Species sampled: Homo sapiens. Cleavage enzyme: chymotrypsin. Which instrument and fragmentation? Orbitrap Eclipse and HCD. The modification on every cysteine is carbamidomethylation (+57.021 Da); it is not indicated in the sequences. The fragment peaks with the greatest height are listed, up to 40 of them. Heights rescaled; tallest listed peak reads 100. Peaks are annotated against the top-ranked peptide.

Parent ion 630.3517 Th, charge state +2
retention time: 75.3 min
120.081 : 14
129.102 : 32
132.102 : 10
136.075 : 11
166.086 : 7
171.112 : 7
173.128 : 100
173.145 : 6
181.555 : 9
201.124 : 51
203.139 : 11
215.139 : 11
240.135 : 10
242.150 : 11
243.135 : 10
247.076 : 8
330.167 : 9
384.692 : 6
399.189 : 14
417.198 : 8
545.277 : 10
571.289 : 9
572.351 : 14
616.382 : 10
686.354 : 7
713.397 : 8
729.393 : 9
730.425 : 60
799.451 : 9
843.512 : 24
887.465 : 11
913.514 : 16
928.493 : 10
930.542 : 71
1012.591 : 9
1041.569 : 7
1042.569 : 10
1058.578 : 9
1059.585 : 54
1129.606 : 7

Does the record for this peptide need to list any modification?
The answer is no.

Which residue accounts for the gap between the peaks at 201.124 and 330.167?
gap=129.043; residue=glutamate (E); residue mass=129.043

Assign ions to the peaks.
132.102: y(1) +L, 616.382: y(5), 730.425: y(6) +N, 843.512: y(7) +I, 930.542: y(8) +S, 1059.585: y(9) +E, 201.124: b(2) +SL, 330.167: b(3) +E, 417.198: b(4) +S, 887.465: b(8), 242.150: y(2)-H2O, 243.135: y(2)-NH3, 713.397: y(6)-NH3, 913.514: y(8)-NH3, 1041.569: y(9)-H2O, 1042.569: y(9)-NH3, 399.189: b(4)-H2O, 173.128: a(2)

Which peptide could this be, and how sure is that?
SLESINSRLQL [99%]

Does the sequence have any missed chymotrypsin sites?
2, namely after L2 and L9.

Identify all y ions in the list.
y1, y5, y6, y7, y8 and y9.

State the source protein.
Large ribosomal subunit protein eL30 (RPL30, P62888), residues 10 to 20.